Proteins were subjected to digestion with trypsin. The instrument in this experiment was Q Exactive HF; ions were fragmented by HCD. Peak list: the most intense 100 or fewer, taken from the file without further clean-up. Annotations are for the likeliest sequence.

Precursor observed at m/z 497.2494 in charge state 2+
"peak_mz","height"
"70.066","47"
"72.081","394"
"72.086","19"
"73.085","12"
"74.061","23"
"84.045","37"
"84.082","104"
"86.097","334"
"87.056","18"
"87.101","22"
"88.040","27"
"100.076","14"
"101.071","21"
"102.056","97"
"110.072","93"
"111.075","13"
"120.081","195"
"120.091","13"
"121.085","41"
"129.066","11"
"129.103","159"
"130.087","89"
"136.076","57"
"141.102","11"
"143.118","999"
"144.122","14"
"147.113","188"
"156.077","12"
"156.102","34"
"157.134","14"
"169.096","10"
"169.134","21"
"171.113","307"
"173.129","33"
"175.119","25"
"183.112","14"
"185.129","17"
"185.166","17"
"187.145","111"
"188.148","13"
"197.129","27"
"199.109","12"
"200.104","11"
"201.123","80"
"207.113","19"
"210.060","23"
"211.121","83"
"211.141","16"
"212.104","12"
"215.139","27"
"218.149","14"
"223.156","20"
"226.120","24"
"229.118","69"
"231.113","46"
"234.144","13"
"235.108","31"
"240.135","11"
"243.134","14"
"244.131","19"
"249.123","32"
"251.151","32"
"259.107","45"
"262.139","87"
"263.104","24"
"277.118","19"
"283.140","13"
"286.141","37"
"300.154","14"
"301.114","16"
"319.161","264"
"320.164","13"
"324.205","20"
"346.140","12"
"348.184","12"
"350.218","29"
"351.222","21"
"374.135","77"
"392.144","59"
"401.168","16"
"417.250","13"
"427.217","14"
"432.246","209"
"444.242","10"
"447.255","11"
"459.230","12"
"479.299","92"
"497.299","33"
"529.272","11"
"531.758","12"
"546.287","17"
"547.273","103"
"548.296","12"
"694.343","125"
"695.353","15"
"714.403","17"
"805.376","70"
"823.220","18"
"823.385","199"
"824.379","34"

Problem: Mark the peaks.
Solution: 72.081: immonium V, 73.085: immonium V 13C, 84.045: immonium E-H2O, 84.082: immonium K-NH3, 86.097: immonium L/I, 87.101: immonium L/I 13C, 88.040: immonium D, 102.056: immonium E, 120.081: immonium F, 121.085: immonium F 13C, 129.103: y1-H2O, 130.087: y1-NH3, 143.118: a2, 144.122: a2 13C, 147.113: y1, 171.113: b2, 201.123: int. VE-CO, 229.118: int. VE, 235.108: int. FD-CO, 244.131: y2-H2O, 249.123: int. EF-CO, 259.107: int. EF-H2O, 262.139: y2, 263.104: int. FD, 277.118: int. EF, 286.141: int. DLG, 300.154: b3, 319.161: y3, 320.164: y3 13C, 374.135: int. EFD-H2O, 392.144: int. EFD, 401.168: int. DLGD, 432.246: y4, 547.273: y5, 694.343: y6, 805.376: y7-H2O, 823.385: y7

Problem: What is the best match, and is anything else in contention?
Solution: AVEFDLGDK (confidence 0.99)